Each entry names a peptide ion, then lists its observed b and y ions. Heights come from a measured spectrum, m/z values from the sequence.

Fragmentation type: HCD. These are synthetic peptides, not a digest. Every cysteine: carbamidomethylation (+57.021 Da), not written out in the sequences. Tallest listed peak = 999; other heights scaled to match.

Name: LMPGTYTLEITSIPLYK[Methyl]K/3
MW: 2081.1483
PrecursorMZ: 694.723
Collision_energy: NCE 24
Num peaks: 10
245.1318 134 b2
331.7154 24 y5(2+)
662.4236 110 y5
710.4265 12 y12(2+)
791.9582 24 y13(2+)
842.4820 24 y14(2+)
862.5397 12 y7
870.9927 49 y15(2+)
919.5191 999 y16(2+)
963.5873 24 y8

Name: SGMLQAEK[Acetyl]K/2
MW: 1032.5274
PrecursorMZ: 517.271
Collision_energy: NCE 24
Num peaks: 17
145.0608 60 b2
147.1128 160 y1
276.1013 719 b3
317.2183 180 y2
323.1819 20 y5(2+)
379.7240 200 y6(2+)
389.1853 280 b4
445.2442 290 y7(2+)
446.2609 180 y3
473.7549 70 y8(2+)
588.2810 50 b6
645.3566 999 y5
717.3236 30 b7
758.4407 799 y6
887.4291 70 b8
889.4811 110 y7
946.5026 30 y8

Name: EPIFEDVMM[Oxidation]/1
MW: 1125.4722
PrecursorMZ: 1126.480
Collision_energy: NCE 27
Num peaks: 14
166.0532 197 y1
227.1026 66 b2
297.0937 880 y2
340.1867 118 b3
396.1621 171 y3
487.2551 394 b4
511.1891 171 y4
616.2977 355 b5
640.2317 131 y5
731.3246 618 b6
787.3001 408 y6
830.3931 999 b7
961.4335 237 b8
997.4369 92 y8

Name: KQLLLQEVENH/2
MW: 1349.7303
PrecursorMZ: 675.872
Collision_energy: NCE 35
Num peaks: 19
156.0768 999 y1
257.1608 100 b2
270.1197 250 y2
370.2449 130 b3
399.1623 160 y3
483.3289 100 b4
498.2307 110 y4
596.4130 60 b5
627.2733 110 y5
724.4716 20 b6
755.3318 70 y6
853.5142 40 b7
868.4159 150 y7
952.5826 30 b8
981.5000 100 y8
1081.6252 30 b9
1094.5841 110 y9
1195.6681 20 b10
1222.6426 20 y10